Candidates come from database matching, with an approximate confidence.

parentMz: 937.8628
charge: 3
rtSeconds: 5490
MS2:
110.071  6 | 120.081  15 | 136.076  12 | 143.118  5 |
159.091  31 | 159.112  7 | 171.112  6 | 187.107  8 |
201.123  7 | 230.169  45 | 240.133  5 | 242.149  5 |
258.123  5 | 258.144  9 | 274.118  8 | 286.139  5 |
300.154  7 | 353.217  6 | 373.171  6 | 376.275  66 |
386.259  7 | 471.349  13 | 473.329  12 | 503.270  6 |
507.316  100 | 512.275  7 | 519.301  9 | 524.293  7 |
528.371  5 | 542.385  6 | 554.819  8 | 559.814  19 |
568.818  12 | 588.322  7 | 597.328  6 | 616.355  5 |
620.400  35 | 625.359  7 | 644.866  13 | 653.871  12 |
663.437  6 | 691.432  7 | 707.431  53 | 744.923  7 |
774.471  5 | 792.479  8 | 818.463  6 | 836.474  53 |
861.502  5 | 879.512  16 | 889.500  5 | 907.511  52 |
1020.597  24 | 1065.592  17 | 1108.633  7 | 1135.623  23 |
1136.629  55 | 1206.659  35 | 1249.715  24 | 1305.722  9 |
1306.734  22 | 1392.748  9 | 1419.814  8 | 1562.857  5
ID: LK(tmt)GYTSWAIGLSVADLAESIMK(tmt)
ID confidence: very high
PTMs: a TMT 6/10/11-plex tag on K2 and a TMT 6/10/11-plex tag on K22; Elemental formula: C123[13C]8H213N27[15N]2O36S; Explained intensity: 91%; Source protein: L-lactate dehydrogenase A chain (Ldha, P06151); Species: Mus musculus; Measured neutral mass: 2810.567 Da; Order taken from the database: L1-K2
Peak assignments:
imm Y: 136.08
internal IG-CO: 143.12
imm W: 159.09
internal SV-CO: 159.11
internal IG: 171.11
internal SV: 187.11
internal LS: 201.12
cleaved tag: 230.17
internal GLS-H2O: 240.13
internal AIG: 242.15
internal WA: 258.12
internal GLS: 258.14
internal SW: 274.12
internal VAD: 286.14
internal ADL: 300.15
internal SVAD: 373.17
y1: 376.28
b2: 471.35
y2: 507.32
b7-H2O²⁺: 524.29
b3: 528.37
b8-H2O²⁺: 559.81
b8²⁺: 568.82
b9-H2O²⁺: 616.36
y3: 620.40
b9²⁺: 625.36
b10-H2O²⁺: 644.87
b10²⁺: 653.87
a4: 663.44
b4: 691.43
y4: 707.43
b12-H2O²⁺: 744.92
b5-H2O: 774.47
b5: 792.48
y5-H2O: 818.46
y5: 836.47
b6-H2O: 861.50
b6: 879.51
y6-H2O: 889.50
y6: 907.51
y7: 1020.60
b7: 1065.59
a8: 1108.63
y8: 1135.62
b8: 1136.63
y9: 1206.66
b9: 1249.72
y10: 1305.72
b10: 1306.73
y11: 1392.75
b11: 1419.81
y13: 1562.86

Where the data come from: The sample derives from Mus musculus. The protease here was trypsin. The mass spectrometer used was Orbitrap Exploris 240, with HCD as the fragmentation method.